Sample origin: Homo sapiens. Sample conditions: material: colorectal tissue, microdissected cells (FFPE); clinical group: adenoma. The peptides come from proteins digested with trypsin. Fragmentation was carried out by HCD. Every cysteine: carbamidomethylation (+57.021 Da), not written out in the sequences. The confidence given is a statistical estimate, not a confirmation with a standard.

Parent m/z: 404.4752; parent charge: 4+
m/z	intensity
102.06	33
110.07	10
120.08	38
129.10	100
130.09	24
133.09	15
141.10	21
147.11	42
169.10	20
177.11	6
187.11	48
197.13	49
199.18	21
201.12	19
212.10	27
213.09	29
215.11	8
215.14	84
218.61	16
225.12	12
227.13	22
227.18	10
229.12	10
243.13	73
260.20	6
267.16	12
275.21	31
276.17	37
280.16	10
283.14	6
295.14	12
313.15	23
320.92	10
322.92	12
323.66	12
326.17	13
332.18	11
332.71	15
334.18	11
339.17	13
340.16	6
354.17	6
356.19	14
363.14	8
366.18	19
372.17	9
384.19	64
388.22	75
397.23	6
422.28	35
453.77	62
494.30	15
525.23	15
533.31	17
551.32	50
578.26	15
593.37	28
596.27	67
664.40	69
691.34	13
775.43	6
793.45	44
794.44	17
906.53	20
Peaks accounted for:
ion	m/z
y1 +K	147.11
y2 +K	275.21
y3 +F	422.28
y4 +E	551.32
y5 +I	664.40
y5²⁺	332.71
y6 +E	793.45
y6²⁺	397.23
y7 +L	906.53
y7²⁺	453.77
b2 +AP	169.10
b3 +N	283.14
b4 +T	384.19
b6 +PD	596.27
y1-H2O	129.10
y1-NH3	130.09
y4-H2O	533.31
y4-H2O²⁺	267.16
y6-H2O	775.43
y6-H2O²⁺	388.22
b4-H2O	366.18
b6-H2O	578.26
b7-H2O	691.34
a2	141.10
a4	356.19
internal-IL-CO	199.18
internal-DI-CO	201.12
internal-PN	212.10
internal-PD	213.09
internal-LE-CO	215.14
internal-LE-H2O	225.12
internal-IL	227.18
internal-DI	229.12
internal-LE	243.13
internal-FK	276.17
internal-PNT-H2O	295.14
internal-PNT	313.15
internal-PDI	326.17
internal-EIE-H2O	354.17
internal-EIE	372.17
internal-PNTPD	525.23
imm(E)	102.06
imm(F)	120.08
Proposed peptide: APNTPDILEIEFKK
Probability correct: 99%
Mods: none | Matched intensity: 80% | Backbone bonds with an ion: 11 of 13 | Species: Homo sapiens | Observed mass: 1613.872 Da | Residues whose order the peaks leave open: A1-P2, P5-D6